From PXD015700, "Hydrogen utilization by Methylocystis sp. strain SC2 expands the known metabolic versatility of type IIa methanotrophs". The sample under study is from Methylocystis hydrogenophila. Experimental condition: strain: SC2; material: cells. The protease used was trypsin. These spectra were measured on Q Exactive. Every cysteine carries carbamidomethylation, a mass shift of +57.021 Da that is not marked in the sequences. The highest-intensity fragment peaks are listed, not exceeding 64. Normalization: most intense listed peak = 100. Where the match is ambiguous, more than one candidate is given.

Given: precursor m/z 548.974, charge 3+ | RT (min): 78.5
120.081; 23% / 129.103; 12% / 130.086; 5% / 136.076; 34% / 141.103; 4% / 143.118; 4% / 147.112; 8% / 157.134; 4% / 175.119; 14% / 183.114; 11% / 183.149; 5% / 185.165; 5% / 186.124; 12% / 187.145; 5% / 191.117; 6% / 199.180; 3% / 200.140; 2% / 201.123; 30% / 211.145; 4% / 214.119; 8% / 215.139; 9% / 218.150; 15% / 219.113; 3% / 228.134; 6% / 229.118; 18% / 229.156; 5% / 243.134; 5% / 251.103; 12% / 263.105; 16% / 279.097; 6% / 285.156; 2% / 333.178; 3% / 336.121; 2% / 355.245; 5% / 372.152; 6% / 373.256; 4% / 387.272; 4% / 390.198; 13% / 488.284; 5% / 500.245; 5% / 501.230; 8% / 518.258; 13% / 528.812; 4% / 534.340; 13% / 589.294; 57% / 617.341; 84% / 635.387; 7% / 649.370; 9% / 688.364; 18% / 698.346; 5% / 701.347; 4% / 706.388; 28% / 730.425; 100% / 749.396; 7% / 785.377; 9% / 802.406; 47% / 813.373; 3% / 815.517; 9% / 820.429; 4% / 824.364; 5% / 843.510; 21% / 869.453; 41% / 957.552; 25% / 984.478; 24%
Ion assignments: 120.08 b2-17^2+; 129.10 y1-18; 130.09 y1-17; 147.11 y1; 186.12 internal NV-28; 200.14 y2-18; 201.12 y2-17; 214.12 internal NV; 218.15 y2; 228.13 internal IN; 285.16 internal NVA; 333.18 y3; 355.25 b3; 372.15 internal AQGD; 390.20 y4; 500.25 y5-18; 501.23 y5-17; 518.26 y5; 528.81 b9^2+; 589.29 y6; 617.34 b5; 688.36 y7; 730.43 b6; 785.38 y8-17; 802.41 y8; 815.52 a7; 843.51 b7; 957.55 b8
Peptide: RVVFDLINVAQGDAK
How sure: 99%
Also possible: none in contention
Molecular formula: C73H121N21O22 | Backbone bonds with an ion: 11 of 14 | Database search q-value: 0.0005 | Protein match: Septum site-determining protein MinD (minD, A0A3G8M882) | Order not fixed by the main ion series: R1-V3, F4-D5
Likely interfering peptide: LDYGDFVLR [z=2] - 175.12 y1; 229.12 b2; 387.27 y3; 534.34 y4; 649.37 y5; 706.39 y6; 869.45 y7; 984.48 y8